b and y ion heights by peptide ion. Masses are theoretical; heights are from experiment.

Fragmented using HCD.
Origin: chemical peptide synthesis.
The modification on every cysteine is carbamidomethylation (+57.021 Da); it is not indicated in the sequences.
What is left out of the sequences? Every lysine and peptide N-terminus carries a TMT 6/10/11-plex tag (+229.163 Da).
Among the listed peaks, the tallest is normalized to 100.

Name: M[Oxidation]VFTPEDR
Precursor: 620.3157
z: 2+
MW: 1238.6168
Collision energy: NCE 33
| m/z | intensité | attribution |
| :--- | :--- | :--- |
| 175.119 | 100 | y1 |
| 290.146 | 94 | y2 |
| 377.206 | 16 | b1 |
| 476.274 | 9 | b2 |
| 516.241 | 18 | y4 |
| 617.289 | 6 | y5 |
| 623.342 | 12 | b3 |
| 724.390 | 20 | b4 |
| 764.357 | 16 | y6 |
| 863.426 | 16 | y7 |
| 950.485 | 14 | b6 |
| 1065.512 | 10 | b7 |
END

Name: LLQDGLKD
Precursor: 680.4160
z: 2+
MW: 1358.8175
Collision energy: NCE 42
| m/z | intensité | attribution |
| :--- | :--- | :--- |
| 343.254 | 100 | b1 |
| 456.338 | 47 | b2 |
| 491.303 | 35 | y2 |
| 584.397 | 23 | b3 |
| 604.387 | 9 | y3 |
| 613.897 | 6 | b7 2+ |
| 661.408 | 81 | y4 |
| 699.424 | 67 | b4 |
| 756.445 | 20 | b5 |
| 776.435 | 24 | y5 |
| 869.529 | 18 | b6 |
| 904.494 | 16 | y6 |
| 1017.578 | 19 | y7 |
END

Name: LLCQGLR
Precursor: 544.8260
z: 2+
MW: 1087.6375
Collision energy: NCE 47
| m/z | intensité | attribution |
| :--- | :--- | :--- |
| 175.119 | 100 | y1 |
| 288.203 | 5 | y2 |
| 343.254 | 68 | b1 |
| 456.338 | 60 | b2 |
| 616.369 | 25 | b3 |
| 633.314 | 8 | y5 |
| 744.428 | 12 | b4 |
| 746.398 | 14 | y6 |
| 801.449 | 15 | b5 |
END

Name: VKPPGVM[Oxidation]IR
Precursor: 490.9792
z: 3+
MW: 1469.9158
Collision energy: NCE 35
| m/z | intensité | attribution |
| :--- | :--- | :--- |
| 175.119 | 70 | y1 |
| 288.203 | 12 | y2 |
| 329.239 | 39 | b1 |
| 343.752 | 88 | b2 2+ |
| 392.278 | 9 | b3 2+ |
| 393.221 | 3 | y7 2+ |
| 469.315 | 76 | b5 2+ |
| 518.850 | 100 | b6 2+ |
| 571.849 | 12 | y8 2+ |
| 592.367 | 24 | b7 2+ |
| 648.909 | 6 | b8 2+ |
| 686.497 | 15 | b2 |
| 688.381 | 6 | y6 |
| 785.434 | 21 | y7 |
END

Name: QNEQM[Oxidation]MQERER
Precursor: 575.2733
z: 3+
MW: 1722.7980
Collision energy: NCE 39
| m/z | intensité | attribution |
| :--- | :--- | :--- |
| 175.119 | 89 | y1 |
| 230.635 | 67 | y3 2+ |
| 304.162 | 22 | y2 |
| 358.229 | 33 | b1 |
| 424.706 | 11 | y6 2+ |
| 472.272 | 67 | b2 |
| 601.314 | 89 | b3 |
| 729.373 | 100 | b4 |
| 775.350 | 11 | b10 2+ |
END

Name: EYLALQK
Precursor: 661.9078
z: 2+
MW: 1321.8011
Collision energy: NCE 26
| m/z | intensité | attribution |
| :--- | :--- | :--- |
| 359.213 | 94 | b1 |
| 376.276 | 68 | y1 |
| 504.334 | 76 | y2 |
| 522.276 | 44 | b2 |
| 617.418 | 65 | y3 |
| 635.360 | 92 | b3 |
| 688.456 | 100 | y4 |
| 706.397 | 95 | b4 |
| 801.540 | 49 | y5 |
| 819.481 | 67 | b5 |
| 947.540 | 47 | b6 |
| 964.603 | 86 | y6 |
END

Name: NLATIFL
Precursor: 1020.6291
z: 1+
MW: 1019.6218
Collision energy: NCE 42
| m/z | intensité | attribution |
| :--- | :--- | :--- |
| 279.170 | 2 | y2 |
| 344.213 | 100 | b1 |
| 457.297 | 55 | b2 |
| 528.334 | 53 | b3 |
| 629.382 | 20 | b4 |
END

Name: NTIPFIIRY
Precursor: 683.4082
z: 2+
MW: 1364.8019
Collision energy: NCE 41
| m/z | intensité | attribution |
| :--- | :--- | :--- |
| 182.081 | 1 | y1 |
| 338.182 | 7 | y2 |
| 344.213 | 29 | b1 |
| 445.261 | 68 | b2 |
| 451.266 | 7 | y3 |
| 558.345 | 100 | b3 |
| 564.350 | 4 | y4 |
| 592.871 | 6 | b8 2+ |
| 655.398 | 7 | b4 |
| 711.419 | 4 | y5 |
| 802.466 | 73 | b5 |
| 808.472 | 48 | y6 |
| 915.550 | 21 | b6 |
| 921.556 | 9 | y7 |
| 1022.603 | 12 | y8 |
| 1028.634 | 7 | b7 |
END

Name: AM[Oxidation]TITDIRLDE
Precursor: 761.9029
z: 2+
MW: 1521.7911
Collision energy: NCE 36
| m/z | intensité | attribution |
| :--- | :--- | :--- |
| 148.060 | 2 | y1 |
| 263.087 | 3 | y2 |
| 301.207 | 15 | b1 |
| 376.171 | 2 | y3 |
| 448.243 | 2 | b2 |
| 532.273 | 3 | y4 |
| 549.290 | 3 | b3 |
| 574.321 | 3 | b8 2+ |
| 645.357 | 100 | y5 |
| 662.374 | 4 | b4 |
| 688.376 | 3 | b10 2+ |
| 760.384 | 2 | y6 |
| 763.422 | 1 | b5 |
| 861.431 | 2 | y7 |
| 878.449 | 15 | b6 |
| 974.515 | 7 | y8 |
| 1075.563 | 3 | y9 |
END

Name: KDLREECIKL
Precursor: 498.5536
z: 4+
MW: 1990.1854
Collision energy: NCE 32
| m/z | intensité | attribution |
| :--- | :--- | :--- |
| 132.102 | 8 | y1 |
| 294.218 | 5 | b1 2+ |
| 324.552 | 8 | b4 3+ |
| 351.731 | 100 | b2 2+ |
| 367.566 | 8 | b5 3+ |
| 408.273 | 5 | b3 2+ |
| 410.580 | 25 | b6 3+ |
| 463.924 | 15 | b7 3+ |
| 489.360 | 58 | y2 |
| 501.618 | 5 | b8 3+ |
| 588.834 | 8 | y7 2+ |
| 602.444 | 12 | y3 |
| 615.366 | 18 | b6 2+ |
| 620.704 | 8 | b9 3+ |
| 645.376 | 98 | y8 2+ |
| 695.382 | 5 | b7 2+ |
| 702.455 | 8 | b2 |
| 702.890 | 5 | y9 2+ |
| 751.924 | 5 | b8 2+ |
| 762.474 | 12 | y4 |
| 891.517 | 2 | y5 |
END

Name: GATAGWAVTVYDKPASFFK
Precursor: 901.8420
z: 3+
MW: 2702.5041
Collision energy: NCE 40
| m/z | intensité | attribution |
| :--- | :--- | :--- |
| 120.081 | 11 | immonium F |
| 287.192 | 17 | b1 |
| 358.229 | 19 | b2 |
| 376.276 | 59 | y1 |
| 459.276 | 30 | b3 |
| 523.344 | 24 | y2 |
| 530.314 | 26 | b4 |
| 587.335 | 100 | b5 |
| 641.900 | 44 | y7 2+ |
| 670.413 | 12 | y3 |
| 699.413 | 5 | y8 2+ |
| 757.445 | 19 | y4 |
| 773.414 | 41 | b6 |
| 780.945 | 7 | y9 2+ |
| 828.482 | 14 | y5 |
| 830.479 | 6 | y10 2+ |
| 844.451 | 51 | b7 |
| 881.003 | 4 | y11 2+ |
| 889.996 | 9 | b13 2+ |
| 925.534 | 68 | y6 |
| 943.520 | 30 | b8 |
| 1044.568 | 21 | b9 |
| 1059.095 | 4 | y14 2+ |
| 1087.606 | 3 | y15 2+ |
| 1143.636 | 8 | b10 |
| 1282.792 | 9 | y7 |
| 1306.699 | 3 | b11 |
| 1421.726 | 15 | b12 |
| 1560.883 | 3 | y9 |
END

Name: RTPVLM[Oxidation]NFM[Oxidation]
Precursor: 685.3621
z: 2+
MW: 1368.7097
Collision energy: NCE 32
| m/z | intensité | attribution |
| :--- | :--- | :--- |
| 166.053 | 70 | y1 |
| 313.122 | 48 | y2 |
| 342.224 | 10 | b4 2+ |
| 386.271 | 28 | b1 |
| 398.766 | 30 | b5 2+ |
| 427.165 | 10 | y3 |
| 472.283 | 36 | b6 2+ |
| 487.319 | 15 | b2 |
| 529.305 | 100 | b7 2+ |
| 574.200 | 6 | y4 |
| 602.839 | 84 | b8 2+ |
| 683.440 | 48 | b4 |
| 687.284 | 6 | y5 |
| 796.524 | 59 | b5 |
| 943.560 | 24 | b6 |
| 1057.603 | 30 | b7 |
| 1204.671 | 9 | b8 |
END